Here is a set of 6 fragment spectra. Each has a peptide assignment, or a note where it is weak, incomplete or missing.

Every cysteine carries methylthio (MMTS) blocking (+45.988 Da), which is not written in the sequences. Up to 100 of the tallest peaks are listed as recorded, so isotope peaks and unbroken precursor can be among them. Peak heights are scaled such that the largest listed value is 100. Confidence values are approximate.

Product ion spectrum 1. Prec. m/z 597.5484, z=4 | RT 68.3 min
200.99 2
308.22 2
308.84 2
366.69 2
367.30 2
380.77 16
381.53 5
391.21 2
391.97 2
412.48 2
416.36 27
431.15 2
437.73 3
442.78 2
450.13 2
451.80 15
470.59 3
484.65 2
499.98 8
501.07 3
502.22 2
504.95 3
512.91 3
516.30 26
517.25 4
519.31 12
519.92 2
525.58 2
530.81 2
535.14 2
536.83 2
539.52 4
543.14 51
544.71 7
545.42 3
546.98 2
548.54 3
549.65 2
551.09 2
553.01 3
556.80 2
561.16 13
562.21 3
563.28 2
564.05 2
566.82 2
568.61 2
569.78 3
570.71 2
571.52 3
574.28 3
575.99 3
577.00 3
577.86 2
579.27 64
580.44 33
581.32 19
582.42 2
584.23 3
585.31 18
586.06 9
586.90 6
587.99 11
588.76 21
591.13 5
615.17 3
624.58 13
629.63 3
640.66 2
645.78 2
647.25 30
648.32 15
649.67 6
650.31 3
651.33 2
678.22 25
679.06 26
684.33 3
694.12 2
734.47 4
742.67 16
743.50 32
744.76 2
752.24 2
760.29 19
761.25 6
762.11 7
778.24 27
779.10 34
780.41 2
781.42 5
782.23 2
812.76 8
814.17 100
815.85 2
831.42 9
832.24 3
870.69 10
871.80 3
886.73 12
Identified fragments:
m/z 380.77: b6++
m/z 416.36: b7++
m/z 451.80: b8++
m/z 516.30: y4 or b9++
m/z 519.31: y14+++
m/z 543.14: y15+++
m/z 615.17: y5
m/z 624.58: b17+++
m/z 647.25: b5
m/z 648.32: b5 iso1
m/z 678.22: y12++
m/z 742.67: y13++
m/z 760.29: b6
m/z 761.25: b6 iso1
m/z 762.11: y6
m/z 778.24: y14++
m/z 814.17: y15++
m/z 831.42: b7
m/z 832.24: b7 iso1
m/z 870.69: y16++
m/z 886.73: b16++
Peptide: RTELFIAAEGIHTGQFVYCGK selected as M+1
Match probability: 99%
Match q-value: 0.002 | Source protein: Large ribosomal subunit protein uL2 (RPL8, P62917)

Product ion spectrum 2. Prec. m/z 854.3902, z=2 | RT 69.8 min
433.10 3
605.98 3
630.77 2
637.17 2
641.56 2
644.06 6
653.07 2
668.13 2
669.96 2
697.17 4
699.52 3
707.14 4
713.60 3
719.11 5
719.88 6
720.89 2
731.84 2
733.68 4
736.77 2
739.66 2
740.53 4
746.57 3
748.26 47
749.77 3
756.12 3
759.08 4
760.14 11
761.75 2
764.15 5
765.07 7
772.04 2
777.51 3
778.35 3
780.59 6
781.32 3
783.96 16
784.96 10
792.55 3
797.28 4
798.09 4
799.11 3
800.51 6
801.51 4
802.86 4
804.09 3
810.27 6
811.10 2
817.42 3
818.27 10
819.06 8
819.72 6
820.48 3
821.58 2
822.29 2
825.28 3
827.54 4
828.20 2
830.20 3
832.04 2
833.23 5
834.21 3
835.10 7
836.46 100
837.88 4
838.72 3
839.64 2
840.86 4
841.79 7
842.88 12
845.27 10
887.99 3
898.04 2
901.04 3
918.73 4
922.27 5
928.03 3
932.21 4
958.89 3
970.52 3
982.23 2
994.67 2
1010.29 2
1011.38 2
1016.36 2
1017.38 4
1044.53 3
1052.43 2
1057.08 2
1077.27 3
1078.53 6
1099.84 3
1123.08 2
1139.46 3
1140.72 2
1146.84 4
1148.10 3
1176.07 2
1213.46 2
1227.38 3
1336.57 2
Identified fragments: no ion series assigned
Peptide: unknown

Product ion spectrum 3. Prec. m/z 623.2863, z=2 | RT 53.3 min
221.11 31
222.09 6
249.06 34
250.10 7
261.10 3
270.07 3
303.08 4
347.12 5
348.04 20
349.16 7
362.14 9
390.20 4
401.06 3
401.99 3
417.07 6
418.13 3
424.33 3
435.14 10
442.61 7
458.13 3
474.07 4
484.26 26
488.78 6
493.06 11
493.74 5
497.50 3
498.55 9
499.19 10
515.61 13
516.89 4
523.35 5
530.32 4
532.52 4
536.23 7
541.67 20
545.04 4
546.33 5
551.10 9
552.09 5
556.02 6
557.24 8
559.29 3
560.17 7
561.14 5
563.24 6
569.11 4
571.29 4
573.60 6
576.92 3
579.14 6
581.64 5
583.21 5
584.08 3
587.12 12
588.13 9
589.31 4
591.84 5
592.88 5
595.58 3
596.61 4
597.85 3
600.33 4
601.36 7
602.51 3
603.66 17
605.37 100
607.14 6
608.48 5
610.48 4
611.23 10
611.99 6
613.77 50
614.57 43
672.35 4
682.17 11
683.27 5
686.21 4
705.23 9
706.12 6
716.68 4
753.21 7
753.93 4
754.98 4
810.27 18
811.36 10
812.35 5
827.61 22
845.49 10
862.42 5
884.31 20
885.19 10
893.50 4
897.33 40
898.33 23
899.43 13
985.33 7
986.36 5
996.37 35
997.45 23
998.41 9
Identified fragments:
m/z 221.11: a2
m/z 249.06: b2
m/z 347.12: y3
m/z 348.04: b3
m/z 417.07: b4-H2O
m/z 435.14: b4
m/z 474.07: b5-H2O
m/z 499.19: y10++
m/z 563.24: b6
m/z 613.77: prec-H2O++
m/z 682.17: y6
m/z 683.27: y6 iso1
m/z 753.21: y7
m/z 810.27: y8
m/z 811.36: y8 iso1
m/z 897.33: y9
m/z 898.33: b9
m/z 899.43: b9 iso1
m/z 985.33: b10
m/z 986.36: b10 iso1
m/z 996.37: y10
m/z 997.45: y10 iso1
Peptide: TFVSGACDASIK selected as M+1
Match probability: 99%
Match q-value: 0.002 | Source protein: Guanine nucleotide-binding protein G(I)/G(S)/G(T) subunit beta-2 (GNB2, P62879)

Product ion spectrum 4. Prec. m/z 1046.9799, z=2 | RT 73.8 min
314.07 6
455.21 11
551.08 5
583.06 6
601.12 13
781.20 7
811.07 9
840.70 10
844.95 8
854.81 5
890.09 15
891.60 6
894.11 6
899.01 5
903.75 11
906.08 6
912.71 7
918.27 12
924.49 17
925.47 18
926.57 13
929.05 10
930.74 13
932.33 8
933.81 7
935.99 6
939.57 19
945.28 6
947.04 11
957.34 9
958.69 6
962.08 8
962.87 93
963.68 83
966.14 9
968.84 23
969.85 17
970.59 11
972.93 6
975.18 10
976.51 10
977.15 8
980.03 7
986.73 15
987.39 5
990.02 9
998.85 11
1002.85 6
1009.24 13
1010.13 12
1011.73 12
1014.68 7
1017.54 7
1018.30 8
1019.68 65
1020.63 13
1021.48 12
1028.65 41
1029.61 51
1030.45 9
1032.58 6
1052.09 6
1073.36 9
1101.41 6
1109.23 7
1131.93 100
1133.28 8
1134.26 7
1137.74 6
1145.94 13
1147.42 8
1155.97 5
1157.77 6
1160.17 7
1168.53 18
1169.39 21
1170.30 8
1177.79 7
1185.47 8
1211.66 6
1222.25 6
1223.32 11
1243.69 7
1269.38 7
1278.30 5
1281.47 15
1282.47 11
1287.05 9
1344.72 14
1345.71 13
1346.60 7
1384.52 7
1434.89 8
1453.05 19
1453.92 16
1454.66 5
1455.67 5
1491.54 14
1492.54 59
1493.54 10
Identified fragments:
m/z 455.21: b4-NH3
m/z 601.12: b5
m/z 811.07: y13++ or b7
m/z 924.49: b8
m/z 1019.68: y8
m/z 1020.63: y8 iso1
m/z 1073.36: b9
m/z 1168.53: y9
m/z 1281.47: y10
m/z 1282.47: y10 iso1
m/z 1491.54: y12
Peptide: SQQQEPLLCPSYQSYFK selected as M+1
Match probability: 50%
Close rivals: anything else 50%

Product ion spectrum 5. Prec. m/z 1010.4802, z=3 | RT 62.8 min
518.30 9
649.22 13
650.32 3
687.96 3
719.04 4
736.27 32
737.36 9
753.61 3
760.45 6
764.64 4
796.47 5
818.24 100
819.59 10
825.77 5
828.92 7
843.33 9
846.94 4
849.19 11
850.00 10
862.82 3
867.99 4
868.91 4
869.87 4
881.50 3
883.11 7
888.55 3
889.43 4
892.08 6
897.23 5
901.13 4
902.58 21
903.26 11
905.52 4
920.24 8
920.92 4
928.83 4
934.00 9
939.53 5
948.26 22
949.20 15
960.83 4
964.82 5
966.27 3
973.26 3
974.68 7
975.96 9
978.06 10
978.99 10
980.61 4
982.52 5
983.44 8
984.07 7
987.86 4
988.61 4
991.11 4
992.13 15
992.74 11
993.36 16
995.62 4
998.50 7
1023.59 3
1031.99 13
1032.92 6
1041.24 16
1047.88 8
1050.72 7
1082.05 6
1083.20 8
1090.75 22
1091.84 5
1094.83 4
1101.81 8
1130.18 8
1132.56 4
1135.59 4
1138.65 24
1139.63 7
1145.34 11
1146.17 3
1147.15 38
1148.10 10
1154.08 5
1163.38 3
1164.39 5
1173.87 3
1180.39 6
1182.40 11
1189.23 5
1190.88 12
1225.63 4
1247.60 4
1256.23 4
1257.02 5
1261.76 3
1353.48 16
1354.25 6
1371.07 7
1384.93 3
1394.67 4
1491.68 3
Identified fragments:
m/z 518.30: y4
m/z 649.22: y5
m/z 650.32: y5 iso1
m/z 736.27: y6
m/z 737.36: y6 iso1
m/z 849.19: y7
m/z 948.26: y8
m/z 949.20: y8 iso1
m/z 1031.99: b19-H2O++
m/z 1041.24: b19++
m/z 1090.75: b20++
m/z 1145.34: b10-H2O
m/z 1146.17: b10-H2O iso1
m/z 1147.15: b21++
m/z 1163.38: b10
m/z 1190.88: b22++
Peptide: HLNEEELGQLQTQASDTSVVLSMDNNR selected as M+1
Match probability: 75%
Close rivals: HLNEEELGQLQTQASDTSVVLSMDN(deam)NR 5%; anything else 20%

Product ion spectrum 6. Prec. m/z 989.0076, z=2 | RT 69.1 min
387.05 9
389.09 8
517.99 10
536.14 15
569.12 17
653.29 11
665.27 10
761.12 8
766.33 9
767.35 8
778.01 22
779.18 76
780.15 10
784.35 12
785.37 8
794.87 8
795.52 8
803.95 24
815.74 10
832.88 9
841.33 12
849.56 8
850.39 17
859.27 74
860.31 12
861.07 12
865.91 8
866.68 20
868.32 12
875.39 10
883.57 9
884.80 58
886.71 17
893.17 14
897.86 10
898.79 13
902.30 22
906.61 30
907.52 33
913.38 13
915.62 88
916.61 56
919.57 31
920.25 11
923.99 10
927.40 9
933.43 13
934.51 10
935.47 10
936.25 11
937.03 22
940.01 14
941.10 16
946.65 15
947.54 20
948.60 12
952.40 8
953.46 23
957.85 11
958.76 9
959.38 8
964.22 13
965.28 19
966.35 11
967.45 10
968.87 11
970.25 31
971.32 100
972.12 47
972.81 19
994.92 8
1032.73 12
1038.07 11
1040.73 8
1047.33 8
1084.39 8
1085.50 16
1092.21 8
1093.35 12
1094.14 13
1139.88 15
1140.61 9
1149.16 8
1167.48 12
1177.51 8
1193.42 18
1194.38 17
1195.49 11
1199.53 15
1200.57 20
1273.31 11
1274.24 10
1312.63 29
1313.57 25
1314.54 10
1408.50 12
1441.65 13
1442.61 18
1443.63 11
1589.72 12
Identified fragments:
m/z 389.09: y3
m/z 536.14: y4
m/z 653.29: b6-H2O
m/z 665.27: y5
m/z 766.33: b7-H2O
m/z 784.35: b7
m/z 794.87: b14++
m/z 859.27: b15++
m/z 893.17: y7
m/z 915.62: b16++
m/z 964.22: y8
m/z 1084.39: b10
m/z 1092.21: y9
m/z 1193.42: y10
m/z 1194.38: y10 iso1
m/z 1199.53: b11
m/z 1312.63: b12
m/z 1313.57: b12 iso1
m/z 1441.65: b13
Peptide: VLDELTLTKADLEM(ox)QIE
Match probability: 99%
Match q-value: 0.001 | Source protein: Keratin, type I cytoskeletal 10 (KRT10, P13645)

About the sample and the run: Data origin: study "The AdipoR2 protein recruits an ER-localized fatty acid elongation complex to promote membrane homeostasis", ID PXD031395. Species in the dataset: Caenorhabditis elegans and Homo sapiens. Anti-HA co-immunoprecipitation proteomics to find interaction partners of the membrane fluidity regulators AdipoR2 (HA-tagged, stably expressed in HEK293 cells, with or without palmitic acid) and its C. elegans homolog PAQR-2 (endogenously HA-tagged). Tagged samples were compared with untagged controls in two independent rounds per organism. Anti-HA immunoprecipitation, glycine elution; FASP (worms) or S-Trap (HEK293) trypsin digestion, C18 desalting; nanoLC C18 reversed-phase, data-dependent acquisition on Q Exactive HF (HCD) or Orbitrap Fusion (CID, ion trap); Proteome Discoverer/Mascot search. Peptides were generated by digestion with trypsin. Ions fragmented via CID. Fragment m/z values are accurate only to about 0.5.